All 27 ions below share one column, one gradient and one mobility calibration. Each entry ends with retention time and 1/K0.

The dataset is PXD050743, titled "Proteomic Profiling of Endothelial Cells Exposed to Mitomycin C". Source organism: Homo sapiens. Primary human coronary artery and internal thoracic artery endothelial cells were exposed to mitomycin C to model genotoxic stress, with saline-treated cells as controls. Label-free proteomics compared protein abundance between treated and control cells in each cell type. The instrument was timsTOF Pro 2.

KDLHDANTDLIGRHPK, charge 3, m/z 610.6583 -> 1/K0 0.879, RT 9.7 min
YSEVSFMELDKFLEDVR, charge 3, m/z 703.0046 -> 1/K0 0.909, RT 60.4 min
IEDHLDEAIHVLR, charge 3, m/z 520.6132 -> 1/K0 0.829, RT 30.1 min
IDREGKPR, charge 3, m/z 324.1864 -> 1/K0 0.675, RT 0.3 min
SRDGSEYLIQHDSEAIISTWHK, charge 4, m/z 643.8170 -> 1/K0 0.910, RT 37.2 min
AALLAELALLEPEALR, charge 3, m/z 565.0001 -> 1/K0 0.904, RT 62.4 min
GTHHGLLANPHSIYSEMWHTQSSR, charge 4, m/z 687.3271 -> 1/K0 0.951, RT 27.7 min
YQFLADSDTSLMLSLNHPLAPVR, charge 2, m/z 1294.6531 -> 1/K0 1.519, RT 56.3 min
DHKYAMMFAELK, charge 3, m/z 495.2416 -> 1/K0 0.810, RT 31.3 min
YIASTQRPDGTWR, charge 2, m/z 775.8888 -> 1/K0 1.044, RT 13.9 min
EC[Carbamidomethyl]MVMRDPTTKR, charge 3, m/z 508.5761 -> 1/K0 0.786, RT 9.8 min
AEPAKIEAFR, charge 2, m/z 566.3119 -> 1/K0 0.901, RT 14.7 min
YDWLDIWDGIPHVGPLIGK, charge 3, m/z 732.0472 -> 1/K0 0.905, RT 62.3 min
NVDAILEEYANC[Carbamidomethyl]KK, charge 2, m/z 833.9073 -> 1/K0 1.136, RT 32.3 min
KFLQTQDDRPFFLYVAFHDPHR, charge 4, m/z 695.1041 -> 1/K0 0.945, RT 45.5 min
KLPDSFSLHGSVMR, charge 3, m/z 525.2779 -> 1/K0 0.837, RT 25.9 min
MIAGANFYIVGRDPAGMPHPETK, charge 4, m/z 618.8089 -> 1/K0 0.920, RT 37.3 min
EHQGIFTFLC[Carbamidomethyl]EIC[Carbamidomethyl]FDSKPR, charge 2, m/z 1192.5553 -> 1/K0 1.424, RT 56.5 min
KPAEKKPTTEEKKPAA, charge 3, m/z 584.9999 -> 1/K0 0.831, RT 5.2 min
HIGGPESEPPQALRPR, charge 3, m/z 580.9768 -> 1/K0 0.881, RT 13.7 min
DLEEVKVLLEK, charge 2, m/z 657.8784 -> 1/K0 0.982, RT 40.7 min
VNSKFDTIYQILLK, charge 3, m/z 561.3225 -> 1/K0 0.842, RT 52.8 min
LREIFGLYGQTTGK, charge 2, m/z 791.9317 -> 1/K0 1.041, RT 31.4 min
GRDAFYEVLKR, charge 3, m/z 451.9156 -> 1/K0 0.755, RT 21.4 min
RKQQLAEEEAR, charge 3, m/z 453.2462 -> 1/K0 0.797, RT 6.0 min
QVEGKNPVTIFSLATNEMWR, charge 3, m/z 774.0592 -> 1/K0 1.041, RT 56.9 min
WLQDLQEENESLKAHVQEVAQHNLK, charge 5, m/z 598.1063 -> 1/K0 0.869, RT 41.4 min